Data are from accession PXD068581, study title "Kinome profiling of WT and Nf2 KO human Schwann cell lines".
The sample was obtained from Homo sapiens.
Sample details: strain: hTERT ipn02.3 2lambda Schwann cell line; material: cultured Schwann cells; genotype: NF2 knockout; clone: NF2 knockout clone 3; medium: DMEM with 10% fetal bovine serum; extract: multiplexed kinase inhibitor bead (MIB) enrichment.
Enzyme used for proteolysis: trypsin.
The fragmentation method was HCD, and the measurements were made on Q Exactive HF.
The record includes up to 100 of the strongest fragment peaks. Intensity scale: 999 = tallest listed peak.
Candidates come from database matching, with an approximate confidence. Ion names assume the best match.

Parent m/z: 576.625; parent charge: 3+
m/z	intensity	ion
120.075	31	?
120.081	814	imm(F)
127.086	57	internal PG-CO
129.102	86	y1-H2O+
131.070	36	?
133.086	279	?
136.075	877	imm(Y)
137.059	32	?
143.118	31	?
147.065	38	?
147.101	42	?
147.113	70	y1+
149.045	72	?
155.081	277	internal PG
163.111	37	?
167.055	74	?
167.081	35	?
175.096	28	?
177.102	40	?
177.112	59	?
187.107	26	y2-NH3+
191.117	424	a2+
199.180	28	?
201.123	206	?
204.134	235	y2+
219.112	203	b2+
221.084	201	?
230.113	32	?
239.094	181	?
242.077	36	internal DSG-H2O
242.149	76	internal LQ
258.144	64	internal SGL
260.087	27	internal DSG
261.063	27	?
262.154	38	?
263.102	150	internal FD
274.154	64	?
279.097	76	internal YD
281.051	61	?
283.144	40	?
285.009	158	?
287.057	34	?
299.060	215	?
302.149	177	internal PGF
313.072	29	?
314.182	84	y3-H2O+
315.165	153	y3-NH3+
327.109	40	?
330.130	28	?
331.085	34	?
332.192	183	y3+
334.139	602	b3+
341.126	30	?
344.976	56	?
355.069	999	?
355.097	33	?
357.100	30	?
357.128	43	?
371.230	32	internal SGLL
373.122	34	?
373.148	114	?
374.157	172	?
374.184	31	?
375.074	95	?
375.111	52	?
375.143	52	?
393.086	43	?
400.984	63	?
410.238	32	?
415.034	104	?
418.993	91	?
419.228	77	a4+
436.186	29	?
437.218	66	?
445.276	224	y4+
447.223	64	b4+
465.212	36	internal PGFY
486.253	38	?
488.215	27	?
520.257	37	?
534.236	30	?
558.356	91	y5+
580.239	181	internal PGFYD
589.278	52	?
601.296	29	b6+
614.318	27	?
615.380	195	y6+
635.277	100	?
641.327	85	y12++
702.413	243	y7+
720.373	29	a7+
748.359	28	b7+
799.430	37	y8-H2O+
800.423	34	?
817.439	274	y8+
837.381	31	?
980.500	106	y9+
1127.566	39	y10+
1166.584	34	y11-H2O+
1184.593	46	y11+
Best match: AFDIPGFYDSGLLQGK
ID confidence: confident
Elemental formula: C81H118N18O24 | Explained intensity: 58% | Bonds covered: 14 of 15 | Source protein: Ribosyldihydronicotinamide dehydrogenase [quinone] (NQO2, P16083) | Residues: 126-141 | Species: Homo sapiens | Neutral mass: 1726.853 Da | Specificity: one end was not made by the enzyme | Order not fixed by the main ion series: A1-F2